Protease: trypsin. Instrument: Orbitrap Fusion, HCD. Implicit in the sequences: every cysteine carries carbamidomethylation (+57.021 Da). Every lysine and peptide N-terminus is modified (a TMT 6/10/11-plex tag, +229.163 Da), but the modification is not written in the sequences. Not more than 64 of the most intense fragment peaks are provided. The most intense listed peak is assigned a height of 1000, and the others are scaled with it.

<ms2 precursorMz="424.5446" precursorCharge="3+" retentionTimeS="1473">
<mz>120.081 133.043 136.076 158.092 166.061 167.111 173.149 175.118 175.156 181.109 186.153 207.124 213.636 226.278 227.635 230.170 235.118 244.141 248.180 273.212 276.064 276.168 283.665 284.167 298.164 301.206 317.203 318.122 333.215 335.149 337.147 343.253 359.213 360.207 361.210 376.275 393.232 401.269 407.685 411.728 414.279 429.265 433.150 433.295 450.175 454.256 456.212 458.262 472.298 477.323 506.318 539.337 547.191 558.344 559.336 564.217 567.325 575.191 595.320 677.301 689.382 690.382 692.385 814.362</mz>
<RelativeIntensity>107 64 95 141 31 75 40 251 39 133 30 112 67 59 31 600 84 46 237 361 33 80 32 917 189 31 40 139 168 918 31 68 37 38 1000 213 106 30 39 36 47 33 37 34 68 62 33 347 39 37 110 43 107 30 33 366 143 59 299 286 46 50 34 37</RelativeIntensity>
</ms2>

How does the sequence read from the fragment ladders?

Charge 3+ and m/z 424.5446 put the neutral mass of the precursor at 1270.612 Da.

y ions, from the C-terminus, starting at water plus a proton (19.018):
y1 175.118: +156.100 = R
y2 335.149: +160.031 = C(+57.02)
y3 450.175: +115.026 = D
y4 564.217: +114.042 = N
y5 677.301: +113.084 = L/I
y6 814.362: +137.061 = H
Subtract the last y ion from the whole peptide (MH+): 457.26 = possibly D + L/I, or E + V, or M + P, or N + N, after taking off the terminal +229.16 (order not shown)

b ions read from the N-terminal end; the starting point is a proton (1.007):
b1 361.210: +360.203 = M with the terminal +229.16
b2 458.262: +97.052 = P
b3 595.320: +137.058 = H

For the matched peptide, MPHINDCR, the calculated mass is 1270.611 Da. The steps do not tell L from I, so the letters chosen there are not shown by the ladders.

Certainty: 99%
Annotation: imm(C(cam)) (133.04), y1-17 (158.09), y1 (175.12), internal PH-28 (207.12), whole tag (230.17), internal PH (235.12), internal DC (276.06), b3^2 (298.16), y2-17 (318.12), a1 (333.22), y2 (335.15), b1 (361.21), y6^2 (407.69), b5^2 (411.73), y3-17 (433.15), y3 (450.18), y7^2 (456.21), b2 (458.26), y4-17 (547.19), y4 (564.22), a3 (567.33), b3 (595.32), y5 (677.30), y6 (814.36)